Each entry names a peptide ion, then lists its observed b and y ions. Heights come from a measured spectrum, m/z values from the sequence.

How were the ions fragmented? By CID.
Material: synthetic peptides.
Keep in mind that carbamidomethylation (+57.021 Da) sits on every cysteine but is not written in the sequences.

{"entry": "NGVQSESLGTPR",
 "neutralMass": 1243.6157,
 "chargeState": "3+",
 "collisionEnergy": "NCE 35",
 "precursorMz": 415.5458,
 "peaks": [[172.072, 5, "b2"], [175.119, 17, "y1"], [187.113, 4, "y3 2+"], [271.140, 26, "b3"], [272.166, 25, "y5 2+"], [272.172, 25, "y2"], [315.682, 18, "y6 2+"], [373.219, 11, "y3"], [380.203, 15, "y7 2+"], [399.199, 100, "b4"], [423.719, 2, "y8 2+"], [430.241, 74, "y4"], [486.231, 3, "b5"], [487.749, 24, "y9 2+"], [543.325, 18, "y5"], [565.794, 2, "y11 2+"], [615.273, 14, "b6"], [630.357, 8, "y6"], [702.305, 29, "b7"], [759.400, 1, "y7"], [815.389, 3, "b8"], [846.432, 1, "y8"], [872.411, 1, "b9"]]}

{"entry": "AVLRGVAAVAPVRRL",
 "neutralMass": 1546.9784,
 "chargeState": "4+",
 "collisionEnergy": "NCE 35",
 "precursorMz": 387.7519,
 "peaks": [[132.102, 1, "y1"], [148.773, 1, "y3 3+"], [171.113, 4, "b2"], [214.147, 1, "y5 3+"], [220.653, 1, "b4 2+"], [249.163, 1, "b5 2+"], [270.848, 1, "y7 3+"], [272.190, 1, "y4 2+"], [288.203, 1, "y2"], [294.527, 1, "y8 3+"], [298.698, 3, "b6 2+"], [318.207, 4, "y9 3+"], [320.716, 1, "y5 2+"], [334.216, 1, "b7 2+"], [351.229, 1, "y10 3+"], [356.235, 3, "y6 2+"], [369.735, 1, "b8 2+"], [370.237, 1, "y11 3+"], [405.769, 6, "y7 2+"], [419.269, 1, "b9 2+"], [422.270, 2, "y12 3+"], [440.298, 1, "b4"], [441.288, 8, "y8 2+"], [444.304, 1, "y3"], [459.965, 100, "y13 3+"], [472.969, 1, "b14 3+"], [476.806, 10, "y9 2+"], [492.988, 5, "y14 3+"], [497.319, 1, "b5"], [503.314, 1, "b11 2+"], [526.340, 1, "y10 2+"], [543.373, 1, "y4"], [552.848, 1, "b12 2+"], [596.388, 2, "b6"], [630.899, 1, "b13 2+"], [632.902, 1, "y12 2+"], [640.425, 1, "y5"], [667.425, 1, "b7"], [689.444, 1, "y13 2+"], [738.462, 1, "b8"]]}

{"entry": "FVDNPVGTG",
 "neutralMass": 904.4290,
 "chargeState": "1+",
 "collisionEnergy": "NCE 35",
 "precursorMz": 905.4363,
 "peaks": [[333.177, 1, "y4"], [362.171, 1, "b3"], [430.230, 53, "y5"], [476.214, 9, "b4"], [544.273, 10, "y6"], [573.267, 12, "b5"], [659.299, 4, "y7"], [672.335, 53, "b6"], [729.357, 39, "b7"], [758.368, 1, "y8"], [830.404, 100, "b8"]]}

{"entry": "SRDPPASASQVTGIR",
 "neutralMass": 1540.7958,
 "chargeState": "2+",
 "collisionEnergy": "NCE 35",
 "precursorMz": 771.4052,
 "peaks": [[244.140, 3, "b2"], [288.203, 1, "y2"], [345.224, 1, "y3"], [356.175, 1, "b7 2+"], [359.167, 43, "b3"], [391.693, 1, "b8 2+"], [416.238, 1, "y8 2+"], [435.209, 1, "b9 2+"], [446.272, 2, "y4"], [456.220, 1, "b4"], [495.272, 1, "y10 2+"], [499.239, 1, "b10 2+"], [543.799, 1, "y11 2+"], [545.341, 1, "y5"], [553.273, 1, "b5"], [592.325, 7, "y12 2+"], [599.297, 1, "b12 2+"], [624.310, 2, "b6"], [673.399, 1, "y6"], [684.349, 1, "b14 2+"], [711.342, 1, "b7"], [760.431, 2, "y7"], [782.379, 1, "b8"], [831.468, 3, "y8"], [869.411, 1, "b9"], [918.500, 4, "y9"], [989.537, 2, "y10"], [997.470, 1, "b10"], [1086.590, 3, "y11"], [1096.538, 2, "b11"], [1183.643, 100, "y12"], [1197.586, 2, "b12"], [1254.607, 1, "b13"], [1298.670, 4, "y13"], [1367.691, 4, "b14"]]}

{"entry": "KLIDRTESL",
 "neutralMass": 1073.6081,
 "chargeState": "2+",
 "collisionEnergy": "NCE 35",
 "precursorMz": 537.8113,
 "peaks": [[219.134, 6, "y2"], [242.186, 7, "b2"], [303.166, 1, "y5 2+"], [313.703, 1, "b5 2+"], [348.177, 1, "y3"], [355.270, 6, "b3"], [364.227, 1, "b6 2+"], [417.222, 1, "y7 2+"], [428.748, 28, "b7 2+"], [449.224, 3, "y4"], [470.297, 16, "b4"], [472.264, 21, "b8 2+"], [605.325, 27, "y5"], [626.398, 4, "b5"], [720.352, 35, "y6"], [727.446, 2, "b6"], [833.436, 100, "y7"], [856.489, 10, "b7"], [943.521, 2, "b8"], [946.520, 68, "y8"]]}

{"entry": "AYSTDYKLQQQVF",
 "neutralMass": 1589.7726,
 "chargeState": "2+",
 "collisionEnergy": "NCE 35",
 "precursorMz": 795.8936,
 "peaks": [[235.108, 1, "b2"], [265.155, 2, "y2"], [322.140, 1, "b3"], [393.213, 3, "y3"], [415.190, 1, "b7 2+"], [423.187, 1, "b4"], [521.272, 5, "y4"], [527.290, 1, "y8 2+"], [535.761, 1, "b9 2+"], [538.214, 6, "b5"], [599.791, 2, "b10 2+"], [635.327, 1, "y10 2+"], [649.330, 9, "y5"], [663.820, 45, "b11 2+"], [678.843, 3, "y11 2+"], [701.278, 12, "b6"], [713.354, 100, "b12 2+"], [760.375, 1, "y12 2+"], [762.414, 5, "y6"], [829.373, 8, "b7"], [890.509, 5, "y7"], [942.457, 8, "b8"], [1053.573, 7, "y8"], [1070.515, 14, "b9"], [1168.600, 4, "y9"], [1198.574, 11, "b10"], [1269.647, 1, "y10"], [1326.632, 7, "b11"], [1356.679, 1, "y11"], [1425.701, 1, "b12"]]}

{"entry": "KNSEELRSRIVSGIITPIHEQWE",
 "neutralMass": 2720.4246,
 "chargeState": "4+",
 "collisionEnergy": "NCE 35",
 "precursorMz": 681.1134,
 "peaks": [[230.114, 1, "b4 2+"], [243.145, 1, "b2"], [286.487, 1, "b7 3+"], [315.498, 1, "b8 3+"], [330.177, 1, "b3"], [334.140, 18, "y2"], [351.177, 1, "b6 2+"], [367.532, 1, "b9 3+"], [405.226, 1, "b10 3+"], [421.196, 1, "y6 2+"], [429.227, 2, "b7 2+"], [438.249, 2, "b11 3+"], [459.220, 3, "b4"], [462.198, 5, "y3"], [467.260, 1, "b12 3+"], [469.722, 17, "y7 2+"], [486.267, 4, "b13 3+"], [520.246, 11, "y8 2+"], [523.962, 23, "b14 3+"], [561.656, 70, "b15 3+"], [576.788, 6, "y9 2+"], [588.262, 23, "b5"], [591.241, 14, "y4"], [595.339, 51, "b16 3+"], [607.336, 3, "b10 2+"], [622.335, 3, "y16 3+"], [633.330, 25, "y10 2+"], [665.385, 16, "b18 3+"], [674.369, 1, "y17 3+"], [700.386, 4, "b12 2+"], [705.357, 7, "y12 2+"], [711.071, 21, "b19 3+"], [712.064, 71, "y18 3+"], [728.300, 16, "y5"], [754.085, 75, "b20 3+"], [755.078, 21, "y19 3+"], [785.439, 100, "b14 2+"], [796.771, 2, "b21 3+"], [827.103, 23, "y21 3+"], [841.384, 6, "y6"], [841.981, 90, "b15 2+"], [857.448, 3, "b7"], [865.117, 79, "y22 3+"], [889.483, 3, "y15 2+"], [892.505, 36, "b16 2+"], [932.999, 1, "y16 2+"], [938.437, 70, "y7"], [944.480, 2, "b8"], [997.573, 22, "b18 2+"], [1039.484, 22, "y8"], [1066.103, 2, "b19 2+"], [1067.592, 2, "y18 2+"], [1100.581, 2, "b9"], [1130.624, 3, "b20 2+"], [1152.568, 3, "y9"], [1194.653, 1, "b21 2+"], [1196.635, 1, "y20 2+"], [1213.665, 1, "b10"], [1240.151, 1, "y21 2+"], [1265.652, 1, "y10"], [1322.674, 1, "y11"], [1399.765, 1, "b12"], [1409.706, 1, "y12"], [1508.774, 1, "y13"]]}

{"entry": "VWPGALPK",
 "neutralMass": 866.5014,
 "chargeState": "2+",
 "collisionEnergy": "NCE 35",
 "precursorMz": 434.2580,
 "peaks": [[147.113, 1, "y1"], [244.166, 1, "y2"], [286.155, 56, "b2"], [291.684, 4, "y6 2+"], [357.250, 1, "y3"], [383.208, 1, "b3"], [384.724, 2, "y7 2+"], [428.287, 1, "y4"], [485.308, 1, "y5"], [511.266, 1, "b5"], [582.361, 100, "y6"], [624.350, 1, "b6"], [721.403, 1, "b7"], [768.440, 1, "y7"]]}

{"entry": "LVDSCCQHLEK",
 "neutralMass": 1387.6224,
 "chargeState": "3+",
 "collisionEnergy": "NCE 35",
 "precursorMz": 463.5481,
 "peaks": [[138.581, 1, "y2 2+"], [147.113, 3, "y1"], [195.123, 1, "y3 2+"], [213.160, 66, "b2"], [263.653, 1, "y4 2+"], [276.155, 3, "y2"], [328.187, 8, "b3"], [389.239, 3, "y3"], [407.697, 3, "y6 2+"], [415.219, 2, "b4"], [487.713, 14, "y7 2+"], [500.702, 2, "b8 2+"], [526.298, 3, "y4"], [557.244, 4, "b9 2+"], [575.249, 3, "b5"], [588.742, 10, "y9 2+"], [621.766, 5, "b10 2+"], [638.276, 100, "y10 2+"], [654.357, 2, "y5"], [735.280, 1, "b6"], [814.388, 2, "y6"], [863.339, 1, "b7"], [974.418, 1, "y7"], [1000.398, 1, "b8"], [1061.450, 1, "y8"]]}

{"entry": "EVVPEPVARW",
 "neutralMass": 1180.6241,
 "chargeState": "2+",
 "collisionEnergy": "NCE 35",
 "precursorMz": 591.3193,
 "peaks": [[205.097, 1, "y1"], [229.118, 13, "b2"], [314.682, 1, "y5 2+"], [328.187, 17, "b3"], [361.198, 3, "y2"], [379.203, 1, "y6 2+"], [425.239, 1, "b4"], [427.730, 100, "y7 2+"], [432.235, 4, "y3"], [477.264, 21, "y8 2+"], [489.274, 1, "b9 2+"], [526.798, 1, "y9 2+"], [531.304, 1, "y4"], [554.282, 2, "b5"], [628.357, 22, "y5"], [651.335, 1, "b6"], [750.403, 1, "b7"], [757.399, 1, "y6"], [821.440, 1, "b8"], [854.452, 77, "y7"], [953.520, 5, "y8"], [977.541, 1, "b9"], [1052.589, 1, "y9"]]}

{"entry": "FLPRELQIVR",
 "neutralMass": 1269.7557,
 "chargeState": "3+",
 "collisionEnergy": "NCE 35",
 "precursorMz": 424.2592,
 "peaks": [[175.119, 1, "y1"], [194.139, 1, "y3 2+"], [257.660, 1, "b4 2+"], [258.169, 1, "y4 2+"], [261.160, 18, "b2"], [274.187, 1, "y2"], [314.711, 1, "y5 2+"], [322.182, 1, "b5 2+"], [358.213, 1, "b3"], [378.724, 1, "b6 2+"], [387.271, 1, "y3"], [442.753, 1, "b7 2+"], [457.283, 1, "y7 2+"], [499.295, 1, "b8 2+"], [505.809, 100, "y8 2+"], [515.330, 1, "y4"], [562.351, 1, "y9 2+"], [628.414, 1, "y5"], [643.356, 1, "b5"], [756.440, 1, "b6"], [757.457, 1, "y6"], [884.499, 1, "b7"]]}